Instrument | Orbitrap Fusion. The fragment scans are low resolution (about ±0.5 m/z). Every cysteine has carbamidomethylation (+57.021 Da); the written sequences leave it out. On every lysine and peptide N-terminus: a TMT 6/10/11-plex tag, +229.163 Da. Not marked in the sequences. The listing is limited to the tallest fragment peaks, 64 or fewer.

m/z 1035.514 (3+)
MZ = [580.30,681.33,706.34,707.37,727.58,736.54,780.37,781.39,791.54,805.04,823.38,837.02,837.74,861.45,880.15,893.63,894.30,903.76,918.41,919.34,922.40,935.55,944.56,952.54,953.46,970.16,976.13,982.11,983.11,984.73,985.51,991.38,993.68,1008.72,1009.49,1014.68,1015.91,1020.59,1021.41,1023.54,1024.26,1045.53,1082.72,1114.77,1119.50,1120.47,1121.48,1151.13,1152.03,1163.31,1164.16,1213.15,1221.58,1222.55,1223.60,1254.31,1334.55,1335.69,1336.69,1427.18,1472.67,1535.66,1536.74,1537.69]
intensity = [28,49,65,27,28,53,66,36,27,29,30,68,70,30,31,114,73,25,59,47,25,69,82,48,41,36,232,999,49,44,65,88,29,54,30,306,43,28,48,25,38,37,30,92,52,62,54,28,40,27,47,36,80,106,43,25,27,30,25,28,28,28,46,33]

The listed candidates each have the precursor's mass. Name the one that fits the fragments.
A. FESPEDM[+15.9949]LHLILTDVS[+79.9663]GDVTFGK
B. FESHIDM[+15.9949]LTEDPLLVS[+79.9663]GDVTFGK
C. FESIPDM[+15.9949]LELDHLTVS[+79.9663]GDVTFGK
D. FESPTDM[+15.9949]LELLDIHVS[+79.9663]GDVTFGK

Selected: C, FESIPDM[+15.9949]LELDHLTVS[+79.9663]GDVTFGK. Matched b and y ions per candidate: 8 for A, 9 for B, 15 for C and 10 for D.

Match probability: 0.98
Labelled peaks: 893.63: b13(2+), 1221.58: y10-H3PO4, 837.02: b12(2+), 780.37: y5, 706.34: b4, 1120.47: y9-H3PO4, 918.41: b6, 1121.48: y9-H3PO4 13C, 736.54: y12-H3PO4(2+), 1119.50: y8, 681.33: y4, 1021.41: y8-H3PO4, 952.54: y7, 781.39: y5 13C, 580.30: y3, 1535.66: b11, 1151.13: y19-H3PO4(2+), 1020.59: y16(2+), 707.37: b4 13C